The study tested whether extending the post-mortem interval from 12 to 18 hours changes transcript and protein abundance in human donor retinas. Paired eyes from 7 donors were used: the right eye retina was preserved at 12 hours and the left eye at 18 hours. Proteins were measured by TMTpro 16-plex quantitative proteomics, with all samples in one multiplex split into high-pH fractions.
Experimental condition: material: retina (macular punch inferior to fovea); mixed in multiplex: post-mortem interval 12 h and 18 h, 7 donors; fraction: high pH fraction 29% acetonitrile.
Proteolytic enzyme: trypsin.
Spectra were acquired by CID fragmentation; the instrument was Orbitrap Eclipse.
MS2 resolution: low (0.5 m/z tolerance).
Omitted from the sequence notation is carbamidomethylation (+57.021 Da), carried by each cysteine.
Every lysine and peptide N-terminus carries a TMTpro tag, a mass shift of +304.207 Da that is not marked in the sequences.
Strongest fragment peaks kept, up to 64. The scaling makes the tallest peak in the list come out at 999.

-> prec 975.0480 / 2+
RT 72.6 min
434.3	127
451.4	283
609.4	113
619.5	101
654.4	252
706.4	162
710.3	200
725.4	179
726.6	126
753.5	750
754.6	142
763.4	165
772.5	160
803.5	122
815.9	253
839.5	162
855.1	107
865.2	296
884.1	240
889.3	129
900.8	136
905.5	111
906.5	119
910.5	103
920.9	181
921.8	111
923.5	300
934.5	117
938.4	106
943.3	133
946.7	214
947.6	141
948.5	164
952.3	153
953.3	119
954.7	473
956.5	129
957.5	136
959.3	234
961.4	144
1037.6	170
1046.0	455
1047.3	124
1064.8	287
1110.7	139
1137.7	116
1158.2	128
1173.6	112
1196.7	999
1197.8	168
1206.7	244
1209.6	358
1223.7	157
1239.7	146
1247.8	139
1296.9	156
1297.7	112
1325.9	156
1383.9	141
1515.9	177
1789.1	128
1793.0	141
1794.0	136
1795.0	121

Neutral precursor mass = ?
Evaluating 2 × (m/z − 1.00728) gives 1948.081 Da.

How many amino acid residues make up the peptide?
It has 12 residues.

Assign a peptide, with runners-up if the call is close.
1) EYGVPFLETSAK (99%)

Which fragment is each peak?
y1	451.4
y3	609.4
y4	710.3
y5	839.5
y8	1196.7
y11	1515.9
b1	434.3
b3	654.4
b4	753.5
b7	1110.7
b8	1239.7
a4	725.4
b4 isotope	754.6
y8 isotope	1197.8

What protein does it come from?
Ras-related protein Rab-37 (RAB37, Q96AX2), residues 164 to 175.